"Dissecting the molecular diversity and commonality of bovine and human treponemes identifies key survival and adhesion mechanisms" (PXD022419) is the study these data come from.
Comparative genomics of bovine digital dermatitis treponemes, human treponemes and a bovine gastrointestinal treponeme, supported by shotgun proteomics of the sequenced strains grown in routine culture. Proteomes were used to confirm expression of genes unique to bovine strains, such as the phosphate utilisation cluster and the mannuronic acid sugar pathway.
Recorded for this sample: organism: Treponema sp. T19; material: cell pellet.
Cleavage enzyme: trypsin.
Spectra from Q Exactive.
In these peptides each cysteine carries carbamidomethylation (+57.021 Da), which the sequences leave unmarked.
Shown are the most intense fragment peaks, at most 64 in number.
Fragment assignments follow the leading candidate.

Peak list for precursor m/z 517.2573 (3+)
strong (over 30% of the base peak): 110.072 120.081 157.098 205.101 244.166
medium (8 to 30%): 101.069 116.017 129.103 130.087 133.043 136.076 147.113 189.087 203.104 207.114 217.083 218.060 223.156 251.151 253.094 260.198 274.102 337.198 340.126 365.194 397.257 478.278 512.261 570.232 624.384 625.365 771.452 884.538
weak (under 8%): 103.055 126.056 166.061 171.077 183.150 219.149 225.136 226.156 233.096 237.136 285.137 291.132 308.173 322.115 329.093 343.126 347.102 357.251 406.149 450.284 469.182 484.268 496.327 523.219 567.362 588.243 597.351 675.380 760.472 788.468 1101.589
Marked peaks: 147.113 [y1 +K]; 260.198 [y2 +L]; 397.257 [y3 +H]; 496.327 [y4 +V]; 567.362 [y5 +A]; 624.384 [y6 +G]; 771.452 [y7 +F]; 884.538 [y8 +L]; 1101.589 [y10 +GC]; 233.096 [b2 +TM]; 129.103 [y1-18]; 130.087 [y1-17]; 205.101 [a2]; 274.102 [internal-SEG]; 308.173 [internal-AVH]; 329.093 [internal-EGC-18]; 347.102 [internal-EGC]; 365.194 [internal-GAVH]; 110.072 [H immonium]; 120.081 [F immonium]; 133.043 [C(cam) immonium]
Assignment: TMSEGCLFGAVHLK, high, 99%
PTMs: only the fixed ones | Elemental formula: C67H108N18O20S2 | Calculated mass: 1548.7429 Da | Precursor mass error: +4.6 ppm | Matched intensity: 47% | Backbone bonds with an ion: 10 of 13 | Protein: Leucine-rich repeat domain-containing protein (FUT82_14600, A0AAE6IW83) | Measured neutral mass: 1548.750 Da | Stretches of unproven order: T1-M2, S3-E4, G5-C6